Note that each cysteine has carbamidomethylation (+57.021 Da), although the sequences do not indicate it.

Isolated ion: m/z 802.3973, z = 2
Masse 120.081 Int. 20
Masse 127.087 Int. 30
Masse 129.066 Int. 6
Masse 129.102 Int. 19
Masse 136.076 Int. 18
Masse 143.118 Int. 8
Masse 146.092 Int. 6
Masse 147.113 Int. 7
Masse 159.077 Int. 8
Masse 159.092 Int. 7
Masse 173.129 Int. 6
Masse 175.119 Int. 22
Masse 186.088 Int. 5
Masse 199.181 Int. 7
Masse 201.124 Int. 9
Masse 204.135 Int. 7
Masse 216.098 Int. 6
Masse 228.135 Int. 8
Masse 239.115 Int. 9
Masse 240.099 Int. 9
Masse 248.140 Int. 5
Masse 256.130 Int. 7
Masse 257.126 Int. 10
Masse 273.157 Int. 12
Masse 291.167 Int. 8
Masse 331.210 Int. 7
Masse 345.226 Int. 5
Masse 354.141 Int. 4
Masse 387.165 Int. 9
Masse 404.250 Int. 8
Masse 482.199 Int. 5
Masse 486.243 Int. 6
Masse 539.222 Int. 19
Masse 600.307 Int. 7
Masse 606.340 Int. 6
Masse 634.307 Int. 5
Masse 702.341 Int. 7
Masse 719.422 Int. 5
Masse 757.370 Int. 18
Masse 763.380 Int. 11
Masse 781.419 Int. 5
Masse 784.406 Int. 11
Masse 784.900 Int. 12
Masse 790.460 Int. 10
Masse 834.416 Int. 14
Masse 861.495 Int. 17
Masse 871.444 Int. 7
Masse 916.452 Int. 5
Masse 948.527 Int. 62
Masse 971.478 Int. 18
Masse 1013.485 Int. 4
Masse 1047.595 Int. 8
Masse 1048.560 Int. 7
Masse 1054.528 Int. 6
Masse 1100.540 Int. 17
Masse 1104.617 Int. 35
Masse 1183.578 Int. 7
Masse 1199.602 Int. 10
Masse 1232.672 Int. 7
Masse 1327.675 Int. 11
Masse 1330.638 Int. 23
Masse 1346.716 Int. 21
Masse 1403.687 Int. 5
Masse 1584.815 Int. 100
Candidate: SLFGDLHAYGPDGVR [0.99]
Theoretical neutral mass: 1602.7791 Da | Matched intensity: 23% | Bond coverage: 9 of 14 | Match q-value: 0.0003 | Measured neutral mass: 1602.780 Da | Residues the ladder does not order: S1-L2, F3-G4, D5-L6, G10-D12
Interpreted peaks:
Masse 120.081 Int. 20 = imm. F
Masse 127.087 Int. 30 = n/a
Masse 129.066 Int. 6 = n/a
Masse 129.102 Int. 19 = n/a
Masse 136.076 Int. 18 = imm. Y
Masse 143.118 Int. 8 = n/a
Masse 146.092 Int. 6 = n/a
Masse 147.113 Int. 7 = n/a
Masse 159.077 Int. 8 = n/a
Masse 159.092 Int. 7 = n/a
Masse 173.129 Int. 6 = a_2
Masse 175.119 Int. 22 = y_1
Masse 186.088 Int. 5 = n/a
Masse 199.181 Int. 7 = n/a
Masse 201.124 Int. 9 = b_2
Masse 204.135 Int. 7 = n/a
Masse 216.098 Int. 6 = n/a
Masse 228.135 Int. 8 = n/a
Masse 239.115 Int. 9 = n/a
Masse 240.099 Int. 9 = n/a
Masse 248.140 Int. 5 = n/a
Masse 256.130 Int. 7 = n/a
Masse 257.126 Int. 10 = n/a
Masse 273.157 Int. 12 = n/a
Masse 291.167 Int. 8 = n/a
Masse 331.210 Int. 7 = y_3
Masse 345.226 Int. 5 = n/a
Masse 354.141 Int. 4 = n/a
Masse 387.165 Int. 9 = n/a
Masse 404.250 Int. 8 = n/a
Masse 482.199 Int. 5 = n/a
Masse 486.243 Int. 6 = y_9++
Masse 539.222 Int. 19 = n/a
Masse 600.307 Int. 7 = y_6
Masse 606.340 Int. 6 = n/a
Masse 634.307 Int. 5 = n/a
Masse 702.341 Int. 7 = y_13++
Masse 719.422 Int. 5 = n/a
Masse 757.370 Int. 18 = n/a
Masse 763.380 Int. 11 = y_7
Masse 781.419 Int. 5 = n/a
Masse 784.406 Int. 11 = n/a
Masse 784.900 Int. 12 = n/a
Masse 790.460 Int. 10 = n/a
Masse 834.416 Int. 14 = y_8
Masse 861.495 Int. 17 = n/a
Masse 871.444 Int. 7 = n/a
Masse 916.452 Int. 5 = n/a
Masse 948.527 Int. 62 = n/a
Masse 971.478 Int. 18 = y_9
Masse 1013.485 Int. 4 = n/a
Masse 1047.595 Int. 8 = n/a
Masse 1048.560 Int. 7 = n/a
Masse 1054.528 Int. 6 = n/a
Masse 1100.540 Int. 17 = n/a
Masse 1104.617 Int. 35 = n/a
Masse 1183.578 Int. 7 = n/a
Masse 1199.602 Int. 10 = y_11
Masse 1232.672 Int. 7 = n/a
Masse 1327.675 Int. 11 = n/a
Masse 1330.638 Int. 23 = b_13
Masse 1346.716 Int. 21 = n/a
Masse 1403.687 Int. 5 = y_13
Masse 1584.815 Int. 100 = n/a

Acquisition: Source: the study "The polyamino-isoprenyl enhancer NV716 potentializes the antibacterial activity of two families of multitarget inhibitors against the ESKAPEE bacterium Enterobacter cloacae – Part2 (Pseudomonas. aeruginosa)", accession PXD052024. The specimen is from Pseudomonas aeruginosa BWHPSA046. Lysate (1 mg/mL) incubated with CyC32yne 200 µM or DMSO overnight; click reaction with desthiobiotin-PEG3-azide; acetone precipitation; streptavidin enrichment; in-gel trypsin digestion; nanoLC-MS/MS on Q Exactive Plus (HCD). The sample: strain: PAO1; material: total cell lysate; extract: streptavidin enrichment of desthiobiotin-clicked proteins. Protein digestion was performed with trypsin. Which instrument? Q Exactive Plus. Where isotope peaks gave a fragment's charge, it was converted to its singly charged m/z.